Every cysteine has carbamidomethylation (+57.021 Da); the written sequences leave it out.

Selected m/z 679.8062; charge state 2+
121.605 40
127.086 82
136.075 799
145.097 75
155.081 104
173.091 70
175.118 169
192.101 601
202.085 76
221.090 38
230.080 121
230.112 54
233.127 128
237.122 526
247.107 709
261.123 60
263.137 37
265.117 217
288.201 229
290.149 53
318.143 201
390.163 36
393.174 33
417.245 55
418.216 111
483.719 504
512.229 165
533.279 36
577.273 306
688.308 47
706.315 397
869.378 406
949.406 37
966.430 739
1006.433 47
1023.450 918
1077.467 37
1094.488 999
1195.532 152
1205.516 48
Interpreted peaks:
mz,ion
1094.49,y9
1023.45,y8
136.08,Imm-Y
966.43,y7
247.11,b2-H2O
237.12,a2
483.72,y7++
869.38,y6
706.32,y5
577.27,y4
288.20,y2
265.12,b2
318.14,b3-H2O
175.12,y1
512.23,y8++
1195.53,y10
233.13,internal PY-CO
155.08,internal GP
127.09,internal GP-CO
145.10,internal TA-CO
173.09,internal TA
261.12,internal PY
417.25,y3
230.11,internal TAG
1006.43,y8-NH3
688.31,y5-H2O
949.41,y7-NH3
1077.47,y9-NH3
390.16,internal PYE
393.17,b4
Leading candidate: YTAGPYECEIR
Estimated confidence: 99%
Close rivals: none close
Modifications: only the fixed ones | Molecular formula: C59H87N15O20S | Precursor mass error: +0.4 ppm | Matched intensity: 88% | Backbone bonds with an ion: 10 of 10 | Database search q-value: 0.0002 | Residues the ladder does not order: none

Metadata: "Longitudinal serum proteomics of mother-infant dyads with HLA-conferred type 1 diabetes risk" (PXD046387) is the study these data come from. The sample was sourced from Homo sapiens. Serum diluted in 8 M urea, reduced (DTT), alkylated (IAA), trypsin digested, SepPak desalted; 500 ng on EASY-nLC 1200 with 40 cm C18 column, Q Exactive HF, data-dependent top-15 HCD. The sample: material: serum; clinical group: HLA-conferred type 1 diabetes risk; time: time of delivery. The digest was prepared with trypsin. Data were collected with HCD fragmentation on Q Exactive HF.